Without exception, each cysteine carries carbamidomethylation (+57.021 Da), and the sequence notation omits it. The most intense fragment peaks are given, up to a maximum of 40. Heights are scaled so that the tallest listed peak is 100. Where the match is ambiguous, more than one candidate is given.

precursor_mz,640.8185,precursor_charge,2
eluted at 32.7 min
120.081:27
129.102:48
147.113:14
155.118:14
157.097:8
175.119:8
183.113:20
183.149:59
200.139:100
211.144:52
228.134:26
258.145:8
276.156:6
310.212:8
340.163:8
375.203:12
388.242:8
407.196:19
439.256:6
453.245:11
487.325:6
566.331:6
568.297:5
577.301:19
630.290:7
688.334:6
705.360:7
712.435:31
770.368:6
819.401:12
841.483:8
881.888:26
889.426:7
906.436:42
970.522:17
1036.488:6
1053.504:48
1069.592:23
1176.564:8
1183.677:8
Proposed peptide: NLFSNQGIMEK (confidence 99%)
Chemical formula: C55H89N15O18S | Monoisotopic mass: 1279.6231 Da | Precursor error: -0.5 ppm | Backbone bonds with an ion: 8 of 10 | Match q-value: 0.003
Annotated peaks:
ion	m/z
immonium F	120.081
y_1-H2O	129.102
y_1	147.113
a_2	200.139
b_2	228.134
y_2-H2O	258.145
y_2	276.156
b_3	375.203
y_3	407.196
y_5	577.301
y_6-NH3	688.334
y_6	705.360
y_7	819.401
y_8	906.436
y_9	1053.504

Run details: Protein digestion was performed with trypsin. MS/MS on Q Exactive HF, fragmentation by HCD.